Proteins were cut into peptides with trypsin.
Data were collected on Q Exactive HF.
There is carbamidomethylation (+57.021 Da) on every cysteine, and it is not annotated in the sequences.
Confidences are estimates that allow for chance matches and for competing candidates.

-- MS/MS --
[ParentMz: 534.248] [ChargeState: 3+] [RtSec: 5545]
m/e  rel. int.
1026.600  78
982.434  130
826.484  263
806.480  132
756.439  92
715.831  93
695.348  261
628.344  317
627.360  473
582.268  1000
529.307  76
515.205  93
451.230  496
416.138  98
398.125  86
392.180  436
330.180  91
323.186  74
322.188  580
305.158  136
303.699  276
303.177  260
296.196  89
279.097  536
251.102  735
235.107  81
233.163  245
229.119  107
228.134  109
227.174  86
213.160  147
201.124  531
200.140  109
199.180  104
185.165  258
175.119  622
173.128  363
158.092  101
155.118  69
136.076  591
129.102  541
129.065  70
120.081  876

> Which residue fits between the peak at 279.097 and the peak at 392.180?
Taking the difference yields 113.083, in agreement with leucine or isoleucine (L/I), residue mass 113.084.

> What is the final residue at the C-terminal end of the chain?
Arginine, i.e. R.

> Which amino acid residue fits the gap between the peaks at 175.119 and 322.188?
The difference is 147.069, which corresponds to phenylalanine (F), residue mass 147.068.

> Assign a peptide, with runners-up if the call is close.
DYIVQDGDIMEFR
Certainty: secure

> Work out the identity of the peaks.
120.08: immonium F, 136.08: immonium Y, 158.09: y1-NH3, 175.12: y1, 185.17: int IV-CO, 200.14: int VQ-CO, 201.12: int DI-CO, 213.16: int IV, 228.13: int VQ, 229.12: int DI, 251.10: a2, 279.10: b2, 305.16: y2-NH3, 322.19: y2, 392.18: b3, 416.14: int QDGD, 451.23: y3, 582.27: y4, 695.35: y5, 982.43: y8

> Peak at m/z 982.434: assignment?
The ion y8 gives the peak at m/z 982.434; it corresponds to the last 8 residues (DGDIMEFR), charge 1+.

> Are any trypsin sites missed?
Count: 0.